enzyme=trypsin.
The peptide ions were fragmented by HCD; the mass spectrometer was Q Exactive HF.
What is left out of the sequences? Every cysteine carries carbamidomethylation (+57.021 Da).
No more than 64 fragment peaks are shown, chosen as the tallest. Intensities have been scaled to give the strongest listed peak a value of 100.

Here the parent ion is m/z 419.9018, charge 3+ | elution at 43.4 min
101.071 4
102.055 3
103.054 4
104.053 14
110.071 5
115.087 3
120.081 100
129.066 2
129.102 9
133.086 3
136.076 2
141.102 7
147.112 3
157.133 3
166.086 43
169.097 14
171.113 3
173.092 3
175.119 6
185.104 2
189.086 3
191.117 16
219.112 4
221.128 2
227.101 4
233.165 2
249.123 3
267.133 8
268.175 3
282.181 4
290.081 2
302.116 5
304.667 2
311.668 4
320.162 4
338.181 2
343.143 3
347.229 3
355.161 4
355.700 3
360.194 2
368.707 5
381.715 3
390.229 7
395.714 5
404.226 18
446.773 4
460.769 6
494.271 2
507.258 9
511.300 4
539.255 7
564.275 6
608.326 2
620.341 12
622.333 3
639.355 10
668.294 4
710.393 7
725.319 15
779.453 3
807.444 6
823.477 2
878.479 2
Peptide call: KRPEQPALATF [very strong, 99%]
PTMs: none
Molecular formula: C57H92N16O16
Theoretical neutral mass: 1256.6877 Da
Precursor error: -3.3 ppm
Intensity explained: 60%
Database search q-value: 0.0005
Specificity: one end was not made by the enzyme
Stretches of unproven order: K1-E4
Explained peaks: 101.071 is imm(Q), 102.055 is imm(E), 120.081 is imm(F), 141.102 is internal PA-CO, 166.086 is y(1), 169.097 is internal PA, 173.092 is internal AT, 227.101 is internal PE, 249.123 is y(2)-H2O, 267.133 is y(2), 268.175 is b(2)-NH3, 282.181 is internal PAL, 311.668 is b(5)-NH3 2+, 320.162 is y(3)-H2O, 355.161 is internal PEQ, 360.194 is b(6)-NH3 2+, 368.707 is b(6) 2+, 395.714 is b(7)-NH3 2+, 404.226 is b(7) 2+, 460.769 is b(8) 2+, 494.271 is b(4)-NH3, 511.300 is b(4), 622.333 is b(5)-NH3, 639.355 is b(5), 779.453 is a(7), 807.444 is b(7)